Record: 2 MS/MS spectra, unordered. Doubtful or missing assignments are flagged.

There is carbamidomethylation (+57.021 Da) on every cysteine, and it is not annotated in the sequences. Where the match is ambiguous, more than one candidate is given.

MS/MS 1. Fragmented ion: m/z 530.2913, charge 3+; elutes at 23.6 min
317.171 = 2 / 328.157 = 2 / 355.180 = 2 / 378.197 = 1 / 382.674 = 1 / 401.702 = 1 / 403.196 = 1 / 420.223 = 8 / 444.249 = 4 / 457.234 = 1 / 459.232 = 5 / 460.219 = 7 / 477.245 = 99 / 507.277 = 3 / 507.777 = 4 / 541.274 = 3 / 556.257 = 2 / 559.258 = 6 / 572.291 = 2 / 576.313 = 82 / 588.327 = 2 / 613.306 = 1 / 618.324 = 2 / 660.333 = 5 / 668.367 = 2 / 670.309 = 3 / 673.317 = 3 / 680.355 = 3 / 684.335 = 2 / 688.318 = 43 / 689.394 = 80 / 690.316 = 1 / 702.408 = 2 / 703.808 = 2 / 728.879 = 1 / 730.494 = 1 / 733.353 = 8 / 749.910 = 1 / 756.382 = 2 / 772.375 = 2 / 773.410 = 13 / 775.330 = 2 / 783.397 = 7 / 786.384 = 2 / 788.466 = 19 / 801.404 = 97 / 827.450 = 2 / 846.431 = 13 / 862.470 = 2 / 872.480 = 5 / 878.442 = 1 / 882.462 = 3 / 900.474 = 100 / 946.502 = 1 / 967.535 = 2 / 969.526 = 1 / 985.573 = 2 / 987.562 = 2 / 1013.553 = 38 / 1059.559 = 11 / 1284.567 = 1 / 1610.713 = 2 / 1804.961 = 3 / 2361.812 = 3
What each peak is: 420.223 [y4], 477.245 [y5], 576.313 [y6], 689.394 [y7], 788.466 [y8], 444.249 [b4], 688.318 [b6], 801.404 [b7], 900.474 [b8], 1013.553 [b9], 507.277 [b9++], 403.196 [y4-NH3], 459.232 [y5-H2O], 460.219 [y5-NH3], 328.157 [b3-NH3], 670.309 [b6-H2O], 783.397 [b7-H2O], 882.462 [b8-H2O], 773.410 [a7], 872.480 [a8], 457.234 [internal VDEI]
Top hit: KSEVDEIVLVGGSTR
Confidence: moderate
Alternative assignments: KSDIDEIVLVGGSTR (very weak)
More than one sequence is compatible with the scan.
Observed mass: 1587.852 Da

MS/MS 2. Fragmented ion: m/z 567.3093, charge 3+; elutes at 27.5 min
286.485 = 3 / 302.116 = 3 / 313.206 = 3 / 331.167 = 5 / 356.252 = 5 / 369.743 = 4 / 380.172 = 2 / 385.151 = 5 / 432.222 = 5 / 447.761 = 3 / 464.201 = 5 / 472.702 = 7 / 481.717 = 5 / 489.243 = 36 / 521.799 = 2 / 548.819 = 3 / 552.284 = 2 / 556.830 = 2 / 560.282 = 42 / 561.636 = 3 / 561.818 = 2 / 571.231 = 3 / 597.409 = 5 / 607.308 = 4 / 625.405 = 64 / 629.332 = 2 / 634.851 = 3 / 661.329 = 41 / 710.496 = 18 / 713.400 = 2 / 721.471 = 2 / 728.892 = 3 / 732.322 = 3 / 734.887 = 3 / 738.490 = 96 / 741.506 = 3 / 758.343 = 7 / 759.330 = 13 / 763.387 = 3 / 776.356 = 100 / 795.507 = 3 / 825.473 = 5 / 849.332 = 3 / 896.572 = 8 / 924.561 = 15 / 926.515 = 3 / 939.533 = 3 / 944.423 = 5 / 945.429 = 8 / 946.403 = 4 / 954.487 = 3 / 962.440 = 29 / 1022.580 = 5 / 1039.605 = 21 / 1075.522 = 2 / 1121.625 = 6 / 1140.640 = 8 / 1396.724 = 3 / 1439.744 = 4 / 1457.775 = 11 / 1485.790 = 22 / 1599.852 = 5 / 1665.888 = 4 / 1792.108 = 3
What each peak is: 432.222 [y3], 489.243 [y4], 560.282 [y5], 661.329 [y6], 331.167 [y6++], 776.356 [y7], 962.440 [y8], 481.717 [y8++], 1075.522 [y9], 625.405 [b5], 313.206 [b5++], 738.490 [b6], 924.561 [b7], 1039.605 [b8], 1140.640 [b9], 634.851 [b11++], 758.343 [y7-H2O], 759.330 [y7-NH3], 380.172 [y7-NH3++], 944.423 [y8-H2O], 721.471 [b6-NH3], 1022.580 [b8-NH3], 561.818 [b9-H2O++], 561.636 [precursor-NH3+++], 302.116 [internal WD]
Top hit: RVKLQIWDTAGQER
Confidence: strong
Observed mass: 1698.906 Da

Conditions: Digested with trypsin. The instrument used was timsTOF Pro.